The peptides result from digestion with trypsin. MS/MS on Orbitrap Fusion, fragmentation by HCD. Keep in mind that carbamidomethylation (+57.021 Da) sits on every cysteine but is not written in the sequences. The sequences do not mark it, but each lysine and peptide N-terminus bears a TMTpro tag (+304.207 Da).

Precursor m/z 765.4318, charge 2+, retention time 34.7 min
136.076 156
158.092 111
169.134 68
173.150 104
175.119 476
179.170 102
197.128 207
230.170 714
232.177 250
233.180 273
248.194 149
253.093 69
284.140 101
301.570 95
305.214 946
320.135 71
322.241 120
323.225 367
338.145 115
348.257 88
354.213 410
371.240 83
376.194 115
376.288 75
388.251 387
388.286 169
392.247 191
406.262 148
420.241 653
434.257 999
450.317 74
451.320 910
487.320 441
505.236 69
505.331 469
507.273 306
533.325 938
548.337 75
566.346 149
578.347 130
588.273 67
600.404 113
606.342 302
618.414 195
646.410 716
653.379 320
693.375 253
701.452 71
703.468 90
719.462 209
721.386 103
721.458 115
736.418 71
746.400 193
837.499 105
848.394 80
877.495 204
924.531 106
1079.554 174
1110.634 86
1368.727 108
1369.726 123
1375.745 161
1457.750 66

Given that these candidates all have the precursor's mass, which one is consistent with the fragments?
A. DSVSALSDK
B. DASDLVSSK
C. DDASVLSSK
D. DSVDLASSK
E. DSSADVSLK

DSVSALSDK, option A.

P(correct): 0.90
Identified fragments:
cleaved tag: 305.214
a1: 392.247
b1: 420.241
y1: 451.320
b2: 507.273
y2-H2O: 548.337
y2: 566.346
a3: 578.347
b3: 606.342
y3: 653.379
b4: 693.375
b5-H2O: 746.400
y5: 837.499
b6: 877.495
y6: 924.531
b8: 1079.554
y8: 1110.634